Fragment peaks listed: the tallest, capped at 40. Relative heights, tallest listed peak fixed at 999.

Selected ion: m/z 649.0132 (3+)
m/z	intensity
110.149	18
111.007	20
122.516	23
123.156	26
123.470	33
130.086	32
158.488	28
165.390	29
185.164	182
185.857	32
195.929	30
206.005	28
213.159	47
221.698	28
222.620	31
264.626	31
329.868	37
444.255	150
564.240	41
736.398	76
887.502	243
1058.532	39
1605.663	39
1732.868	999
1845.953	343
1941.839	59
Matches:
#1 VLDFEH(+57.02)FLPMLQTVAK, long shot
#2 VLDFE(+57.02)HFLPMLQTVAK, long shot
#3 VLD(+57.02)FEHFLPMLQTVAK, long shot
Positional isomers that this scan does not fully resolve.
Observed mass: 1944.018 Da
Assignments (top candidate): 130.086: y1-17, 185.164: a2, 213.159: b2, 444.255: y8(2+), 887.502: y8, 1058.532: b8, 1732.868: y14, 1845.953: y15

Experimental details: The sample is from Mus musculus. The study identifies proteins interacting with the coinhibitory receptor PD-1 in primary mouse CD4+ effector T cells by affinity purification of endogenously Twin-Strep-tagged PD-1 followed by mass spectrometry. Cells from PD-1-OST knock-in mice and from wild-type control mice were left unstimulated or treated with pervanadate for 2, 5 or 15 min, in three independent biological replicates. Sample conditions: material: CD4+ effector T cells; extract: Strep-Tactin affinity purification of PD-1 complexes. Protein digestion was performed with trypsin. Measured on Orbitrap Fusion Lumos. Processing: isotope clusters collapsed and converted to charge 1; other peaks left as measured.